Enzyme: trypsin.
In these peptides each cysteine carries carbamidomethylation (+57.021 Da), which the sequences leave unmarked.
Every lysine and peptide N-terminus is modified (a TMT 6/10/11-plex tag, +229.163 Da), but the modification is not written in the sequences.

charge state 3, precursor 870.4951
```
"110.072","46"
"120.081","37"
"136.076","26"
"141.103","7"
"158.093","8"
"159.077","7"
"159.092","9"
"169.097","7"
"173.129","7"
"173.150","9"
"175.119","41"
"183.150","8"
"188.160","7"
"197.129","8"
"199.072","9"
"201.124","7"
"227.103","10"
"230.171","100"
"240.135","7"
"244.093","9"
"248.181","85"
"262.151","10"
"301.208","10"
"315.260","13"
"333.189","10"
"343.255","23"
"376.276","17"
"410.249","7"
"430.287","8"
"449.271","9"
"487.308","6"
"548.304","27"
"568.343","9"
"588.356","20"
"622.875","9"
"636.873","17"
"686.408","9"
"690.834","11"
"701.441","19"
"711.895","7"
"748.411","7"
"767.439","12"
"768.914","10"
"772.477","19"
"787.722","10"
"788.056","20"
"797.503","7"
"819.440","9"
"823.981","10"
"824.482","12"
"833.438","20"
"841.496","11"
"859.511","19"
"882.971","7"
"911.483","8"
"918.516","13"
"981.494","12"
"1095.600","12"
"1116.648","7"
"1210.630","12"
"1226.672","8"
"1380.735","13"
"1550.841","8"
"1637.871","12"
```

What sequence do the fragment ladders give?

The precursor, m/z 870.4951 with charge state 3+, has neutral mass 2608.463 Da.

Series: y; read from: C-terminus; start: water plus a proton (19.018):
y1 175.119: +156.101 = R
y3 333.189: +158.070 = a mass that would fit A + S, or G + T
y(n) 1095.600: +762.411 = a stretch of undetermined residues
y(n) 1210.630: +115.030 = D
y(n) 1380.735: +170.105 = a mass that would fit A + V, or G + L/I
y(n) 1550.841: +170.106 = a mass that would fit A + V, or G + L/I
y(n) 1637.871: +87.030 = S
Delta mass, final y ion to intact peptide (MH+): 971.60 = a stretch of undetermined residues

b ions, from the N-terminus, starting at a proton (1.007):
b1 343.255: +342.248 = L/I with the terminal +229.16
b2 430.287: +87.032 = S
b3 487.308: +57.021 = G
b4 588.356: +101.048 = T
b5 701.441: +113.085 = L/I
b6 772.477: +71.036 = A
b7 859.511: +87.034 = S
b(n) 1116.648: +257.137 = a mass that would fit R + T

The complement of y 1637.871 lies 113.10 from b 859.511: L/I
The complement of y 1550.841 lies 57.01 from b 1116.648: G
The complement of y 1380.735 lies 113.10 from b 1116.648: L/I

The steps fix LSGTLASLSGL(170.105 Da)D(762.411 Da)(158.070 Da)R, where a mass stands for residues that they leave open. L is written for L/I.

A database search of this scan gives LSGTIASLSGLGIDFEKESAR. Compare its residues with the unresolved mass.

The gap of 170.105 is GI, calculated 170.106.
The gap of 762.411 is FEK(tmt)E, calculated 762.411.
The gap of 158.070 is SA, calculated 158.069.
Calculated mass 2608.448 Da; observed 2608.463 Da.

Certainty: almost certain, 99%
Labelled peaks: 175.12: y(1) +R, 333.19: y(3) +SA, 410.25: y(5)++ +KE, 1095.60: y(7) +FE, 548.30: y(7)++, 1210.63: y(8) +D, 1380.74: y(10) +GI, 1550.84: y(12) +GL, 1637.87: y(13) +S, 819.44: y(13)++, 343.26: b(1) +L, 430.29: b(2) +S, 487.31: b(3) +G, 588.36: b(4) +T, 701.44: b(5) +I, 772.48: b(6) +A, 859.51: b(7) +S, 1116.65: b(10) +LSG, 158.09: y(1)-NH3, 841.50: b(7)-H2O, 315.26: a(1), 120.08: F immonium, 230.17: tag ion